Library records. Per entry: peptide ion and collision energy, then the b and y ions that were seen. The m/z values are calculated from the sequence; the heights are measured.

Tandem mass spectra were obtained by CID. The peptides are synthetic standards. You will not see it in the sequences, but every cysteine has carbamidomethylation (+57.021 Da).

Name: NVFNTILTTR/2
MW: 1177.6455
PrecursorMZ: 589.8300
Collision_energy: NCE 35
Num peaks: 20
175.1190 1 y1
214.1186 21 b2
276.1666 6 y2
302.1949 1 y5^2
361.1870 16 b3
377.2143 24 y3
475.2299 6 b4
483.2744 9 y8^2
490.2984 32 y4
532.8086 3 y9^2
576.2776 6 b5
603.3824 12 y5
689.3617 11 b6
704.4301 16 y6
802.4457 8 b7
818.4730 24 y7
903.4935 3 b8
965.5414 100 y8
1004.5411 1 b9
1064.6099 1 y9

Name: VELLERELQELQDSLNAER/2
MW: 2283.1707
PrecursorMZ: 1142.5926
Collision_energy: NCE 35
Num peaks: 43
342.2024 1 b3
375.1987 1 y3
455.2864 1 b4
489.2416 2 y4
523.2673 1 y9^2
555.8113 1 b9^2
584.3290 1 b5
602.3256 2 y5
620.3326 1 b10^2
689.3577 89 y6
708.3599 1 y12^2
740.4301 4 b6
798.4174 1 b13^2
804.3846 7 y7
841.9334 4 b14^2
850.9318 25 y14^2
869.4727 5 b7
898.4755 1 b15^2
915.4531 5 y15^2
932.4432 6 y8
955.4969 1 b16^2
971.9951 2 y16^2
982.5568 6 b8
991.0154 1 b17^2
1028.5371 61 y17^2
1045.5272 20 y9
1055.5367 1 b18^2
1093.0583 1 y18^2
1110.6154 12 b9
1174.5698 8 y10
1239.6580 20 b10
1302.6284 5 y11
1352.7421 8 b11
1415.7125 11 y12
1480.8005 7 b12
1544.7551 8 y13
1595.8275 100 b13
1682.8595 2 b14
1700.8562 1 y14
1795.9436 4 b15
1829.8988 1 y15
1909.9866 2 b16
1981.0237 1 b17

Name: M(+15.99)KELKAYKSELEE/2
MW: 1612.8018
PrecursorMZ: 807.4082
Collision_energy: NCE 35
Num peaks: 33
276.1376 4 b2
277.1030 2 y2
359.2018 1 b6^2
390.1871 3 y3
405.1802 9 b3
449.2137 1 y7^2
504.7810 1 b8^2
518.2643 10 b4
519.2297 3 y4
548.2970 1 b9^2
548.7797 1 y9^2
605.3217 2 y10^2
606.2617 4 y5
612.8183 7 b10^2
646.3593 9 b5
669.3603 26 b11^2
669.8430 16 y11^2
717.3964 8 b6
733.8816 100 b12^2
733.8905 100 y12^2
734.3567 100 y6
880.4597 14 b7
897.4200 19 y7
968.4571 28 y8
1008.5547 13 b8
1095.5867 2 b9
1096.5521 18 y9
1209.6361 15 y10
1224.6293 7 b10
1337.7134 4 b11
1338.6787 11 y11
1466.7560 1 b12
1466.7737 1 y12

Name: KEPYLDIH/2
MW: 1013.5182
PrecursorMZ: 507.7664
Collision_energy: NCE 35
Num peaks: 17
156.0768 11 y1
249.1396 1 y4^2
258.1448 6 b2
269.1608 42 y2
330.6712 2 y5^2
355.1976 1 b3
379.1976 8 y6^2
384.1878 6 y3
443.7189 1 y7^2
497.2718 4 y4
518.2609 1 b4
631.3450 3 b5
660.3351 3 y5
746.3719 61 b6
757.3879 100 y6
859.4560 15 b7
886.4305 18 y7

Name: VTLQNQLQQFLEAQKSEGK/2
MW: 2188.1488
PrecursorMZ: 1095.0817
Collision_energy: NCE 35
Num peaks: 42
314.2074 1 b3
333.1768 4 y3
420.2089 37 y4
442.2660 5 b4
495.2667 3 y9^2
548.3038 33 y5
556.3090 6 b5
676.3624 26 y6
684.3675 10 b6
696.8595 3 y12^2
747.3995 100 y7
753.4016 4 y13^2
797.4516 15 b7
817.4308 5 y14^2
874.4523 42 y15^2
876.4421 85 y8
885.4809 3 b15^2
925.5101 18 b8
928.9969 2 b16^2
938.4816 23 y16^2
989.5262 73 y9
993.5182 12 b17^2
995.0236 75 y17^2
1022.0289 9 b18^2
1045.5475 28 y18^2
1053.5687 32 b9
1136.5946 89 y10
1200.6372 29 b10
1264.6532 75 y11
1313.7212 22 b11
1392.7118 89 y12
1442.7638 28 b12
1505.7958 88 y13
1513.8009 17 b13
1633.8544 29 y14
1641.8595 20 b14
1747.8973 43 y15
1769.9545 7 b15
1856.9865 13 b16
1875.9559 4 y16
1986.0291 20 b17
1989.0400 1 y17

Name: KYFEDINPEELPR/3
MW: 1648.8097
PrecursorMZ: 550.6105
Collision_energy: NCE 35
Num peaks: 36
175.1190 1 y1
193.1315 1 y3^2
220.1206 1 b3^2
257.6528 1 y4^2
272.1717 10 y2
284.6419 1 b4^2
292.1656 3 b2
322.1741 1 y5^2
342.1554 1 b5^2
370.7005 4 y6^2
385.2558 26 y3
439.2340 7 b3
455.7189 29 b7^2
484.2640 6 y8^2
504.2453 3 b8^2
514.2984 63 y4
541.7775 4 y9^2
568.7666 26 b9^2
606.2988 2 y10^2
633.2878 13 b10^2
643.3409 13 y5
679.8329 2 y11^2
683.3035 31 b5
689.8299 11 b11^2
738.3563 1 b12^2
740.3937 84 y6
761.3646 4 y12^2
796.3876 51 b6
854.4366 7 y7
910.4305 100 b7
967.5208 1 y8
1007.4833 1 b8
1082.5476 1 y9
1136.5259 1 b9
1211.5902 1 y10
1265.5685 1 b10

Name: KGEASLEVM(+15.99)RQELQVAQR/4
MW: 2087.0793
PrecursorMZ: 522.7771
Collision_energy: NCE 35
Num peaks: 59
152.0924 1 y2^2
158.0868 1 b3^2
175.1190 3 y1
186.1237 1 b2
187.6110 1 y3^2
237.1214 4 b5^2
237.1452 4 y4^2
293.6634 2 b6^2
301.1745 7 y5^2
303.1775 8 y2
315.1663 1 b3
357.7165 3 y6^2
358.1847 6 b7^2
373.1938 1 b10^3
374.2146 44 y3
376.5475 2 y9^3
386.2034 2 b4
407.7189 5 b8^2
415.8800 2 b11^3
422.2378 1 y7^2
425.5593 2 y10^3
458.8943 47 b12^3
473.2354 55 b5
473.2831 55 y4
481.2366 11 b9^2
486.2671 4 y8^2
496.5889 52 b13^3
501.5963 9 y12^3
559.2872 4 b10^2
564.3176 7 y9^2
568.3017 4 y14^3
572.2979 21 b15^3
586.3195 7 b6
595.9770 10 b16^3
601.3416 33 y5
623.3165 9 b11^2
637.8353 17 y10^2
654.0021 3 y17^3
687.8377 100 b12^2
714.4257 2 y6
715.3621 15 b7
744.3798 40 b13^2
751.8908 4 y12^2
808.4091 59 b14^2
808.4329 59 y13^2
814.4305 2 b8
843.4683 1 y7
851.9489 1 y14^2
857.9432 6 b15^2
887.4674 1 y15^2
893.4618 1 b16^2
957.4911 1 b17^2
961.4659 1 b9
971.5269 1 y8
980.4995 1 y17^2
1117.5670 1 b10
1127.6279 1 y9
1245.6256 1 b11
1274.6633 1 y10